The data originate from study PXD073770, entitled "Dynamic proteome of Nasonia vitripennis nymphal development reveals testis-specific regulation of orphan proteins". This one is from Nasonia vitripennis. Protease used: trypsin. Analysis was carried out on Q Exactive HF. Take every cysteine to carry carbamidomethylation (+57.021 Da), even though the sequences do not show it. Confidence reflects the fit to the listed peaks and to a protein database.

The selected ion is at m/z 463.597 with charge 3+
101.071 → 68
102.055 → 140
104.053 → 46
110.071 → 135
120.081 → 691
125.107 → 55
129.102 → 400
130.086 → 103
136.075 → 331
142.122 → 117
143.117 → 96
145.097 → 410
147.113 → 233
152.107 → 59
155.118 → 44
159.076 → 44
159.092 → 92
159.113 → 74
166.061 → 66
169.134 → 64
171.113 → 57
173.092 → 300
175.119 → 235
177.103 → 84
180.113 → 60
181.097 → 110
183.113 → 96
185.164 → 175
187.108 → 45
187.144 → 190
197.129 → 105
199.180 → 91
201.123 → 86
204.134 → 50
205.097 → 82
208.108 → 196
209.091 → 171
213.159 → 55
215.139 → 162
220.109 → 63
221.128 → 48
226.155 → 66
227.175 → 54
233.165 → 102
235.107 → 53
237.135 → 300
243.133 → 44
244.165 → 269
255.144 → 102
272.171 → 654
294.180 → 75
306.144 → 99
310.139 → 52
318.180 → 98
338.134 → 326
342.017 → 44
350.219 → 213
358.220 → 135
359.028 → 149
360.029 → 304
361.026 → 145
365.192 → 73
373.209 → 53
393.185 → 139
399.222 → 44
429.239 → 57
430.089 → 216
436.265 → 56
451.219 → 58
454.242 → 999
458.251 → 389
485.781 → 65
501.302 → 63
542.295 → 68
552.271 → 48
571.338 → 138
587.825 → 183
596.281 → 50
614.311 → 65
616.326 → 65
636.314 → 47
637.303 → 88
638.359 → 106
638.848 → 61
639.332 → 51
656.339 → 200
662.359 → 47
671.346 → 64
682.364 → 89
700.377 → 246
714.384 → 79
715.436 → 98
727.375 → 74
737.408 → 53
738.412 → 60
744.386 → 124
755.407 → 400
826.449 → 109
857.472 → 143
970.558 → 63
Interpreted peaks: 147.113 [y1], 244.165 [y2], 373.209 [y3], 187.108 [y3++], 501.302 [y4], 616.326 [y5], 744.386 [y6], 857.472 [y7], 429.239 [y7++], 970.558 [y8], 485.781 [y8++], 587.825 [y10++], 215.139 [b2], 129.102 [y1-H2O], 130.086 [y1-NH3], 226.155 [y2-H2O], 197.129 [b2-H2O], 187.144 [a2], 101.071 [immonium Q], 102.055 [immonium E], 120.081 [immonium F]
Matches:
* LTGFLLQDKEPK (0.99)
Modified residues: none
Elemental formula: C64H105N15O19
Monoisotopic mass: 1387.7711 Da
Explained intensity: 23%
Backbone bonds with an ion: 9 of 11
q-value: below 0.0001
From protein: Anamorsin homolog (A0A7M7G549)
Position in protein: 160-171
Organism: Nasonia vitripennis
Likely co-fragmented peptide: TAVNTFFK, charge 2, m/z 464.25; its peaks: 173.092 [b2], 294.180 [y2], 542.295 [y4], 656.339 [y5], 755.407 [y6], 826.449 [y7]